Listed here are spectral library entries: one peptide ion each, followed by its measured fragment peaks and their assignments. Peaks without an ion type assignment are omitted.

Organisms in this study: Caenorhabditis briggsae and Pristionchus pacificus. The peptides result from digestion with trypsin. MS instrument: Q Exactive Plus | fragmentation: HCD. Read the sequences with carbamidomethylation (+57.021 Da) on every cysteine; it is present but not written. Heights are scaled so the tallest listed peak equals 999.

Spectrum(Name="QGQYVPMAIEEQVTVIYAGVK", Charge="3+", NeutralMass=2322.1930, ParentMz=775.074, m_z=[173.129, 183.113, 185.129, 186.088, 201.105, 201.124, 215.140, 228.134, 229.100, 235.108, 240.098, 241.082, 243.134, 246.181, 258.109, 259.092, 292.130, 297.120, 300.137, 303.203, 314.144, 349.150, 369.141, 372.177, 374.241, 387.151, 405.214, 413.222, 448.219, 459.200, 460.183, 477.210, 486.222, 500.237, 537.304, 542.268, 548.286, 558.269, 559.253, 576.278, 650.389, 671.307, 749.457, 804.370, 850.505, 857.395, 874.469, 875.406, 949.574, 970.488, 971.473, 988.493, 1060.605, 1077.630, 1117.527, 1206.676, 1246.567, 1317.706, 1318.694, 1335.718, 1374.633, 1448.801], height=[51, 37, 41, 56, 38, 62, 49, 41, 74, 48, 78, 99, 96, 29, 89, 84, 29, 171, 182, 135, 117, 61, 100, 40, 151, 96, 32, 124, 71, 33, 221, 170, 43, 33, 296, 196, 104, 139, 224, 604, 431, 173, 305, 141, 999, 58, 123, 321, 378, 29, 50, 167, 51, 228, 62, 204, 38, 35, 43, 203, 50, 41], label=["VT-CO internal", "VT-H2O internal", "AI internal", "b2", "PM-CO internal", "VT internal", "IE-CO internal", "QV internal", "PM internal", "YA internal", "EQ-H2O internal", "EE-H2O internal", "IE internal", "y2", "EQ internal", "EE internal", "QY internal", "b3-NH3", "PMA internal", "y3", "b3", "GQY internal", "EEQ-H2O internal", "IEE internal", "y4", "EEQ internal", "IYAG internal", "PMAI internal", "GQYV internal", "b4-H2O", "b4-NH3", "b4", "EEQV internal", "IEEQ internal", "y5", "PMAIE internal", "a5", "b5-H2O", "b5-NH3", "b5", "y6", "PMAIEE internal", "y7", "b7", "y8", "b8-H2O", "y16++", "b8", "y9", "b9-H2O", "b9-NH3", "b9", "y10-NH3", "y10", "b10", "y11", "b11", "y12-H2O", "y12-NH3", "y12", "b12", "y13"])
Conf.: high